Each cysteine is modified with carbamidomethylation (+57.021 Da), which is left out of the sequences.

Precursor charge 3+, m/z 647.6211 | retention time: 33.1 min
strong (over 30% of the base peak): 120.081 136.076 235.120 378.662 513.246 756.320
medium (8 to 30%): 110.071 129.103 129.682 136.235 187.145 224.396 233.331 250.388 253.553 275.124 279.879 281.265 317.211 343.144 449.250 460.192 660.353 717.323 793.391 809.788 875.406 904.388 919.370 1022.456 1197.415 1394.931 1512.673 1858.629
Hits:
1) HHHTDGAYFGTGFPHM[Oxidation]L [medium]
2) HHHTDGAYFGTGFP[Oxidation]HML [very low]
Protein's organism: Homo sapiens
Peak identities (top candidate): 136.08 -> immonium Y, 120.08 -> immonium F, 513.25 -> y4, 378.66 -> b7++, 756.32 -> b7, 235.12 -> int(PH), 449.25 -> y4-CH4SO, 460.19 -> b8++, 343.14 -> b6++, 875.41 -> y8, 110.07 -> immonium H, 275.12 -> b2, 919.37 -> b8

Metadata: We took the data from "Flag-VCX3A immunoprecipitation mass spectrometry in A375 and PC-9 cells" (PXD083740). The specimen is from Homo sapiens. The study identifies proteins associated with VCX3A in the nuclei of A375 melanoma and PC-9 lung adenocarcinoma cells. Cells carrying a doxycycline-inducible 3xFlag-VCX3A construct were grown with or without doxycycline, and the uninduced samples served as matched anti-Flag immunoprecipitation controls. The sample: material: nuclear extract; genotype: doxycycline-inducible 3xFlag-VCX3A; extract: anti-Flag immunoprecipitate. The proteins had been digested by trypsin. Acquired on Q Exactive HF with HCD.